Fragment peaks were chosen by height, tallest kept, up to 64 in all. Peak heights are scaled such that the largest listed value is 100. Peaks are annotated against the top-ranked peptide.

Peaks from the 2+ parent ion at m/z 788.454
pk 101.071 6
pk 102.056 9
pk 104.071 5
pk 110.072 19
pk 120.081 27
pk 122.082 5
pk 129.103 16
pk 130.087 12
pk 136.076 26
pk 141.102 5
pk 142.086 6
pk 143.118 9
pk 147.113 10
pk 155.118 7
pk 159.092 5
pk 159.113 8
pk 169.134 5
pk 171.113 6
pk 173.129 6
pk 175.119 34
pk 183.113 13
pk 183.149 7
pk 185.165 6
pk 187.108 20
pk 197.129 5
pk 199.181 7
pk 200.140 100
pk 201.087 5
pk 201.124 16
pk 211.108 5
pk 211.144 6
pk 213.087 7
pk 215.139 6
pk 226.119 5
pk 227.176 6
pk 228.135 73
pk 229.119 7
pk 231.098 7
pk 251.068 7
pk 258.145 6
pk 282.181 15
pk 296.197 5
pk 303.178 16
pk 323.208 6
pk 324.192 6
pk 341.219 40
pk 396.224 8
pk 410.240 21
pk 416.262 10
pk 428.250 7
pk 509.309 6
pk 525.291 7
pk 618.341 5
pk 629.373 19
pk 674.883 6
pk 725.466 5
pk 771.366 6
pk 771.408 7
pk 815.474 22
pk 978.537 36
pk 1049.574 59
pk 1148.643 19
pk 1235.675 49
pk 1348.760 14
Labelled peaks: {"a2": 200.14, "b2": 228.14, "y9": 1049.57, "y11": 1235.68, "b3": 341.22, "y8": 978.54, "y1": 175.12, "immonium Y": 136.08, "y7": 815.47, "b4-H2O": 410.24, "internal-SV": 187.11, "y10": 1148.64, "y6": 629.37, "internal-LS": 201.12, "y3": 303.18, "y12": 1348.76, "internal-LS-H2O": 183.11, "y4": 416.26, "internal-VA-CO": 143.12, "internal-SV-CO": 159.11, "internal-LL-CO": 199.18, "y9++": 525.29, "b4": 428.25, "internal-SVA": 258.15, "b3-H2O": 323.21, "internal-VA": 171.11, "b3-NH3": 324.19, "internal-LS-CO": 173.13, "b5-H2O": 509.31, "y12++": 674.88, "internal-LL": 227.18, "y11++": 618.34, "b2-NH3": 211.11}
ID: NLLSVAYK(+58.01)NVIGAR (75%)
Measured neutral mass: 1574.893 Da

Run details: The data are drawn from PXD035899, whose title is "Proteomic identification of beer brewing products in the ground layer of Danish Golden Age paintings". Sample details: material: painting ground layer (canvas). Proteins were subjected to digestion with trypsin. Setup: Q Exactive HF, HCD.